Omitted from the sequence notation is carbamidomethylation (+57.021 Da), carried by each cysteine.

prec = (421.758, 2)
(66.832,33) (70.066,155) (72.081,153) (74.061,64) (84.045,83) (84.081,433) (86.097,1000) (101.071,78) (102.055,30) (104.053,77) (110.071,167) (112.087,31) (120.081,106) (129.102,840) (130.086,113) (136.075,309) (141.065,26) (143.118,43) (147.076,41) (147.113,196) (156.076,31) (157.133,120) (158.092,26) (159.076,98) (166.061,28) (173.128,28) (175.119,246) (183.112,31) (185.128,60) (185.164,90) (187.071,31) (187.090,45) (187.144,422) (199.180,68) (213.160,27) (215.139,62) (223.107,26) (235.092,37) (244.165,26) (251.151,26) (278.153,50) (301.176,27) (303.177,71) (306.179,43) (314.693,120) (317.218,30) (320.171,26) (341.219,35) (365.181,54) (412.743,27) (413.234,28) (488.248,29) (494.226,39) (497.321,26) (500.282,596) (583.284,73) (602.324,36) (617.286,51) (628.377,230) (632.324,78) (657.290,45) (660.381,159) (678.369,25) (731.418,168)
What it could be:
1. TLKPEVR (55%)
2. ITKPLDR (10%)
Different peptides fit this precursor.
Observed mass: 841.501 Da
Fragment matches, taking the likeliest candidate:
(66.832,33)(?) (70.066,155)(imm(P)) (72.081,153)(imm(V)) (74.061,64)(a1) (84.045,83)(imm(E-H2O)) (84.081,433)(imm(K-NH3)) (86.097,1000)(imm(L/I)) (101.071,78)(?) (102.055,30)(imm(E)) (104.053,77)(?) (110.071,167)(?) (112.087,31)(imm(R-NH3)) (120.081,106)(?) (129.102,840)(?) (130.086,113)(?) (136.075,309)(?) (141.065,26)(?) (143.118,43)(?) (147.076,41)(?) (147.113,196)(?) (156.076,31)(?) (157.133,120)(?) (158.092,26)(y1-NH3) (159.076,98)(?) (166.061,28)(?) (173.128,28)(?) (175.119,246)(y1) (183.112,31)(?) (185.128,60)(?) (185.164,90)(?) (187.071,31)(?) (187.090,45)(?) (187.144,422)(a2) (199.180,68)(?) (213.160,27)(?) (215.139,62)(b2) (223.107,26)(?) (235.092,37)(?) (244.165,26)(?) (251.151,26)(?) (278.153,50)(?) (301.176,27)(?) (303.177,71)(?) (306.179,43)(y5-NH3^2) (314.693,120)(y5^2) (317.218,30)(?) (320.171,26)(?) (341.219,35)(?) (365.181,54)(?) (412.743,27)(?) (413.234,28)(?) (488.248,29)(?) (494.226,39)(?) (497.321,26)(?) (500.282,596)(y4) (583.284,73)(?) (602.324,36)(?) (617.286,51)(?) (628.377,230)(y5) (632.324,78)(?) (657.290,45)(?) (660.381,159)(?) (678.369,25)(?) (731.418,168)(?)
Apparently also in the isolation window: LAYRPPK, 2+, precursor 422.76. Ions: 147.113 is y1; 185.128 is b2; 244.165 is y2; 341.219 is y3; 497.321 is y4; 660.381 is y5; 731.418 is y6

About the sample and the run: The sample originates from Mus musculus. Sample details: material: whole brain; genotype: wild type (Grb2 fl/fl control). enzyme=trypsin. MS/MS on Q Exactive Plus, fragmentation by HCD.